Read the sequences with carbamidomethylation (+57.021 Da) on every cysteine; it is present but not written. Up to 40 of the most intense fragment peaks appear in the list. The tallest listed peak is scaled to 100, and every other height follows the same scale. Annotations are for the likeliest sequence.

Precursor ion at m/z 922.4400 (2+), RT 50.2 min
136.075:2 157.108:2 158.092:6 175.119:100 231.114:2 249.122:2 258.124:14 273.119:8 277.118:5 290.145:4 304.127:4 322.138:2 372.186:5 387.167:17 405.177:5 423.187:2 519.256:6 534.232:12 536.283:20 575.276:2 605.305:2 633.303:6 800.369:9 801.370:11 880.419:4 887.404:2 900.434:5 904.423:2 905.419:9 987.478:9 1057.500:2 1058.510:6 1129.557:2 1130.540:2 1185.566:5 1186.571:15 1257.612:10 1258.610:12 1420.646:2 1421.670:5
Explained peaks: 175.119 y1; 1130.540 y10; 1258.610 y12; 1421.670 y13; 322.138 b3; 423.187 b4; 157.108 y1-H2O; 158.092 y1-NH3; 304.127 b3-H2O; 405.177 b4-H2O; 249.122 int FT; 277.118 int EF; 136.075 imm(Y)
Potential peptides: {"SSFTYAGAATVAEFHER": "75%", "SSFTYAGAATVAQFHER selected as M+1": "15%"}
More than one sequence is compatible with the scan.
Neutral mass: 1842.865 Da

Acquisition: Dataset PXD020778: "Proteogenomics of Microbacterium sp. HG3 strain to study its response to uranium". The sample was obtained from Microbacterium sp. Sample conditions: strain: HG3. The proteins underwent trypsin digestion. Data acquired on Q Exactive HF.